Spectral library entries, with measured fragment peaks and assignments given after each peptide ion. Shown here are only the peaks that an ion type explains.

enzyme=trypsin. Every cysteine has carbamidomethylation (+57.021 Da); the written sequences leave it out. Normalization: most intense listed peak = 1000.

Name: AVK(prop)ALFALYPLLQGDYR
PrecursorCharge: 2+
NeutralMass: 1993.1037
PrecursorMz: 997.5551
#m/z Abund label
338.184 62 y2
355.238 215 b3
426.269 244 b4
510.238 50 y4
511.357 67 a5
516.316 51 int. K(prop)ALF
539.354 260 b5
638.289 79 y5
686.424 269 b6
729.462 49 a7
757.461 355 b7
870.547 346 b8
912.493 98 y15++
961.511 1000 y8
1033.609 190 b9
1124.571 686 y9
1237.656 386 y10
1308.690 378 y11
1455.760 321 y12
1568.845 108 y13
1639.872 94 y14
END
Conf.: 0.90